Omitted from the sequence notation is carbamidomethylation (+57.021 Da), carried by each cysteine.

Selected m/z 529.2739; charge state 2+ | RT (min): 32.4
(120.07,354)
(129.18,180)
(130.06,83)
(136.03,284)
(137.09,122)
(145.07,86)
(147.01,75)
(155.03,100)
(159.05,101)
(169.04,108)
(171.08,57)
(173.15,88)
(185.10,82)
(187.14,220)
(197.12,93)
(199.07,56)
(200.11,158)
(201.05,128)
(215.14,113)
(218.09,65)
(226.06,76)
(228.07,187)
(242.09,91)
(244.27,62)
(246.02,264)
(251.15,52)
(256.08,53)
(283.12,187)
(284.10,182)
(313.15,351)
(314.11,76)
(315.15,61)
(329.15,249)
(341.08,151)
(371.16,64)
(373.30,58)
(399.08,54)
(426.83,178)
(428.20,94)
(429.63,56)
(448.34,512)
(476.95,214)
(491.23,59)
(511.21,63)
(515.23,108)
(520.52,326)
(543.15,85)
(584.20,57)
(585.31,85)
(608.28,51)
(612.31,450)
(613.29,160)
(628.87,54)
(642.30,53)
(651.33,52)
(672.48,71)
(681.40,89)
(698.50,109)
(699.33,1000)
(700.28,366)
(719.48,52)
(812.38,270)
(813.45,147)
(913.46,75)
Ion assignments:
mz,ion
699.33,y6
448.34,y8-H2O++
612.31,y5
700.28,y6 13C
520.52,p-H2O++
812.38,y7
246.02,b3
329.15,y3
228.07,b3-H2O
613.29,y5 13C
341.08,b4-H2O
813.45,y7 13C
515.23,y4
159.05,imm W
155.03,y1
428.20,b5-H2O
242.09,y2
145.07,b2
543.15,b6
913.46,y8
218.09,a3
Best candidate: SGTISPWSSK[Label:13C(6)15N(2)]
Chance of being right: 99%
Molecular formula: C40[13C]6H72N10[15N]2O16
Calculated mass: 1056.5331 Da
Matched intensity: 51%
Bond coverage: 8 of 9
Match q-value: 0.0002
Protein match: Phosphoribosylformylglycinamidine synthase (ADE6, P38972)
Organism: Saccharomyces cerevisiae
Measured neutral mass: 1056.533 Da
Order not shown by the fragments: S1-G2

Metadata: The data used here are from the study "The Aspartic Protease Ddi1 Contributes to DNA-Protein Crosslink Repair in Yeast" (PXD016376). Species: Saccharomyces cerevisiae. The sample: material: chromatin fraction. Digested with trypsin. The spectra come from Orbitrap Fusion, and fragmentation was by HCD. Fragment tolerance: 0.5 m/z.